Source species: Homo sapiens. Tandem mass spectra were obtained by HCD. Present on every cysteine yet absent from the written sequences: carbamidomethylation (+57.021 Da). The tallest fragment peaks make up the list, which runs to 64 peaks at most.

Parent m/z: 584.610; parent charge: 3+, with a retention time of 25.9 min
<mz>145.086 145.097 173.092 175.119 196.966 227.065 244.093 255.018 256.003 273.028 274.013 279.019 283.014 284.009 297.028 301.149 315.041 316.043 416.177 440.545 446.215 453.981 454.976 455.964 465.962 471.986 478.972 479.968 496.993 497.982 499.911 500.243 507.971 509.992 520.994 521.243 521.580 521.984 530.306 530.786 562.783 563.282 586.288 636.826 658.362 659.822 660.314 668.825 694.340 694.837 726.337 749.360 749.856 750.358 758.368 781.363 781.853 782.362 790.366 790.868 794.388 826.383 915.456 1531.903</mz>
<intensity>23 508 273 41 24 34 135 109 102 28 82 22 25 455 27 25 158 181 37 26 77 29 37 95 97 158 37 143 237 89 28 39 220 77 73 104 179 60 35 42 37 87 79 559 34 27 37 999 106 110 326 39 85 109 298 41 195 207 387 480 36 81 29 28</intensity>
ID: TAQDPDRYM(ox)QQNIR [0.99]
PTMs: oxidation on M9 | Calculated monoisotopic mass: 1750.8057 Da | Matched intensity: 56% | Backbone bonds with an ion: 7 of 13 | Source protein: Cadherin-2 (CDH2, P19022) | Location: 520-533 | Measured neutral mass: 1750.808 Da
Matched peaks: a2 at 145.097 | b2 at 173.092 | y1 at 175.119 | b3 at 301.149 | b4 at 416.177 | y4 at 530.306 | y8-64^2 at 530.786 | y8^2 at 562.783 | y10-64^2 at 636.826 | y5 at 658.362 | y10-18^2 at 659.822 | y10-17^2 at 660.314 | y10^2 at 668.825 | y11-64^2 at 694.340 | y11-64^2 iso1 at 694.837 | y11^2 at 726.337 | y12-64^2 at 758.368 | y12-18^2 at 781.363 | y12-17^2 at 781.853 | y12-17^2 iso1 at 782.362 | y12^2 at 790.366 | y12^2 iso1 at 790.868